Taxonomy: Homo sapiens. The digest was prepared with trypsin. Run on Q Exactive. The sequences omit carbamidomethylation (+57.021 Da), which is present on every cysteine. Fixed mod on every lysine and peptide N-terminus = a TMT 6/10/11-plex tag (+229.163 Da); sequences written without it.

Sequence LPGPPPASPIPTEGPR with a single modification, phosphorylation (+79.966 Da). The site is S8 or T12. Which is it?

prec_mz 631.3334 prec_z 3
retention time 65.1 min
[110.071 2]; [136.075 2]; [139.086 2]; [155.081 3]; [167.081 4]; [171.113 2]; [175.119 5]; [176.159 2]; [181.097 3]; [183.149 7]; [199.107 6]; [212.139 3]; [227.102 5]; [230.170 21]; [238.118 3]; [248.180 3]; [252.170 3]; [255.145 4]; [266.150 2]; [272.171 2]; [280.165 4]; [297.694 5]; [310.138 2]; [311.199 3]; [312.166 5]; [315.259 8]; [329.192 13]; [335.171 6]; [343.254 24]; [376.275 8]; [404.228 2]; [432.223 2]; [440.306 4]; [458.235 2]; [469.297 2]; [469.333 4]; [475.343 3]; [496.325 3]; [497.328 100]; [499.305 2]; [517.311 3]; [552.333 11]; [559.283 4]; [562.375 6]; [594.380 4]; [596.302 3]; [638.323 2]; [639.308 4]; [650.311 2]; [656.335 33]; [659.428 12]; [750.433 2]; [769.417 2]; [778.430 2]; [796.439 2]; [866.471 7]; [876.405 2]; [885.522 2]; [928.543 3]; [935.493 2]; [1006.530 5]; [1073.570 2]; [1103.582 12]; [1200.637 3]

The site is S8: LPGPPPAS[+79.9663]PIPTEGPR. y5 at 559.283, y6 at 656.335 and y8 at 866.471: consistent with S8, not with T12.

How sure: 99%
Fragment matches:
175.119  y1
272.171  y2
329.192  y3
458.235  y4
559.283  y5
656.335  y6
769.417  y7
866.471  y8
343.254  b1
440.306  b2
497.328  b3
594.380  b4
255.145  y2-NH3
312.166  y3-NH3
638.323  y6-H2O
639.308  y6-NH3
935.493  y9-H3PO4
1006.530  y10-H3PO4
1103.582  y11-H3PO4
1200.637  y12-H3PO4
928.543  b8-H3PO4
315.259  a1
469.333  a3
155.081  int. PG
171.113  int. PT-CO
181.097  int. PT-H2O
199.107  int. PT
266.150  int. PPA
230.170  whole tag